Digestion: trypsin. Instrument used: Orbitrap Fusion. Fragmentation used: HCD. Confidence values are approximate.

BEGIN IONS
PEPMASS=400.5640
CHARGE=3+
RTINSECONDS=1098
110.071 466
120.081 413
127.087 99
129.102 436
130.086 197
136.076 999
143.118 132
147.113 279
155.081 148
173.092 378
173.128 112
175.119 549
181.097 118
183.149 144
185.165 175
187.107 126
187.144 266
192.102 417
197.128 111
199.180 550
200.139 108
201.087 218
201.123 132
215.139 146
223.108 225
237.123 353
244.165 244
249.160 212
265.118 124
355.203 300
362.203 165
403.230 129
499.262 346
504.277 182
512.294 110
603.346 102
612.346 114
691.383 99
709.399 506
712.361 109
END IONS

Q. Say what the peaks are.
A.
y1+ +K: 147.11
y4+ +GTG: 362.20
y5+ +H: 499.26
y6+ +L: 612.35
y7+ +P: 709.40
y7++: 355.20
y1-H2O+: 129.10
y1-NH3+: 130.09
y2-NH3+: 187.11
y4-NH3++: 173.09
y7-H2O+: 691.38
a2+: 199.18
YT-CO internal: 237.12
YT internal: 265.12
imm H: 110.07
imm Y: 136.08

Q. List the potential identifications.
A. IIYTPLHGTGK
Probability: 0.99

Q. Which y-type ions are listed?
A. y1, y4, y5, y6 and y7.